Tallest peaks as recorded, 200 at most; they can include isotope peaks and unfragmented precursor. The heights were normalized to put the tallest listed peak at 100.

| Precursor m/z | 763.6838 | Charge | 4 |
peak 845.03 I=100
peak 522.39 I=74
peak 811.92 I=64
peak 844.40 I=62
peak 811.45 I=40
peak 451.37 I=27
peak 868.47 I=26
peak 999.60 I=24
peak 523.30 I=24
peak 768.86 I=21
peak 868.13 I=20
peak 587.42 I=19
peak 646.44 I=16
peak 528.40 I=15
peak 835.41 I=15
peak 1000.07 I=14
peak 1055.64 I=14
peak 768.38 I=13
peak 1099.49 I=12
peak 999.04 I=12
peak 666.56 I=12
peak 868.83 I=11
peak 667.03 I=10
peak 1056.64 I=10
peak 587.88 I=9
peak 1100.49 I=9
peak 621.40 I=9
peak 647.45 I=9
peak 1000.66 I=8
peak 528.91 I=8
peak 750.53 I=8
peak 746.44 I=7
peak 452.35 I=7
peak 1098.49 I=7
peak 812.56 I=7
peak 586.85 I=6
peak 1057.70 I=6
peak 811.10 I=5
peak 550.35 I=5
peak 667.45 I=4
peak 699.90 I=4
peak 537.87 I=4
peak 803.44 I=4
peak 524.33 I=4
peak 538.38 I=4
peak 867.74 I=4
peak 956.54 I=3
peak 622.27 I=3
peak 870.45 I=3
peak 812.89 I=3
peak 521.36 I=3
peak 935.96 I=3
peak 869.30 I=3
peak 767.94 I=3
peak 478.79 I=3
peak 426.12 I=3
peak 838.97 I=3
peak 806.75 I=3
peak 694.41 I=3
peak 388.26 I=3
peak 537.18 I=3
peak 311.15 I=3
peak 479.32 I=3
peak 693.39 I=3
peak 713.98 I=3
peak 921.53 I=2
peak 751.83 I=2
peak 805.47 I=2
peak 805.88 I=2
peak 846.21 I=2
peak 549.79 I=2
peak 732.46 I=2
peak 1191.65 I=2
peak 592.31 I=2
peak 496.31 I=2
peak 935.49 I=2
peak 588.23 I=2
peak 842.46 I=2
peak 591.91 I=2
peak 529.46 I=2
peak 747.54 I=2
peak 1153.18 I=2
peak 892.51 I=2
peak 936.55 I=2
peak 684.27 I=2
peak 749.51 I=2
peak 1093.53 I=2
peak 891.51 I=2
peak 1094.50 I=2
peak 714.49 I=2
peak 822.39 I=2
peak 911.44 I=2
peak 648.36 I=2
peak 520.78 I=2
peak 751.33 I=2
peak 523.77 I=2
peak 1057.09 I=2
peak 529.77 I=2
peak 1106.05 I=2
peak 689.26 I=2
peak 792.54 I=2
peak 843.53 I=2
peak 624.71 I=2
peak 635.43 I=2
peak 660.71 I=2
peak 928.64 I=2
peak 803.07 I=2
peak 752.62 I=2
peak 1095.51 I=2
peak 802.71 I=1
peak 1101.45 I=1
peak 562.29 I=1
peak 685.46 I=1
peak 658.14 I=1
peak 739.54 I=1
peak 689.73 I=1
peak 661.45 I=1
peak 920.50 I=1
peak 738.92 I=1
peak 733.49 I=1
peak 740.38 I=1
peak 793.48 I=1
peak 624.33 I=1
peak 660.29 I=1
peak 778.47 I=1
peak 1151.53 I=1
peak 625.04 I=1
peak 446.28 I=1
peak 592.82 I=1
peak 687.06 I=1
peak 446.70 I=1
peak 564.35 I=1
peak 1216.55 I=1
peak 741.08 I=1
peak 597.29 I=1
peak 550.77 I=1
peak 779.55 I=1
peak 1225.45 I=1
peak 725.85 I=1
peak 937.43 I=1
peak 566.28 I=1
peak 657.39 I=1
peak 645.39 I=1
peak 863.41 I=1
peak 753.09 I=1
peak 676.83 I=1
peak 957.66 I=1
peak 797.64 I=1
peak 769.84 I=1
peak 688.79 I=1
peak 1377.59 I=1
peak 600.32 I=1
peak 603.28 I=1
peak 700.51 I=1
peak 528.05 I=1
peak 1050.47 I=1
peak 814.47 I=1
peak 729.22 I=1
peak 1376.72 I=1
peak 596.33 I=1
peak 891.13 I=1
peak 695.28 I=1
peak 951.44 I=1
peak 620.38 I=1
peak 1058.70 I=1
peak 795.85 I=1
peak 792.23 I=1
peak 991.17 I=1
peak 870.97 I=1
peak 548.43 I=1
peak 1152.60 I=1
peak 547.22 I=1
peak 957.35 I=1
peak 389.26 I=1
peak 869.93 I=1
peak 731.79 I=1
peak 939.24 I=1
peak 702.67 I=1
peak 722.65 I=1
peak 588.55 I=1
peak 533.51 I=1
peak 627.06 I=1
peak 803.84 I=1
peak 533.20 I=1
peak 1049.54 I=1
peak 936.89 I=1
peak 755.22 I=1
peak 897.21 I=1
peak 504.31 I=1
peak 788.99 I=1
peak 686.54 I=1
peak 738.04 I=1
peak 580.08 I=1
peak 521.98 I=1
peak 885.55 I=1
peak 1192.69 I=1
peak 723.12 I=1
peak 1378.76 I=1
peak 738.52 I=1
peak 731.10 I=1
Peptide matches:
  (tmtpro)-EVIPVNVPEAQEEMK(tmtpro)EVAK(tmtpro) (0.99)
Calculated monoisotopic mass: 3050.7144 Da; Share of listed intensity explained: 24%; Species: Homo sapiens; Neutral mass: 3050.706 Da
Peaks accounted for: y1 451.37; y2 522.39; y3 621.40; y4 750.53; y12^2 999.04; y12^3 666.56; b3 646.44; b5 842.46; b6 956.54; b7 1055.64; b7^2 528.40; b12^2 805.47; y1+i 452.35; y2+i 523.30; y3+i 622.27; b3+i 647.45; b6+i 957.35; b7+i 1056.64

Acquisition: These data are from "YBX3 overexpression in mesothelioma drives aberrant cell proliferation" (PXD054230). Species: Homo sapiens. Enzyme: trypsin. Spectra from Orbitrap Fusion Lumos, fragmentation method CID. Fragment masses are of low resolution, good to about 0.5 m/z.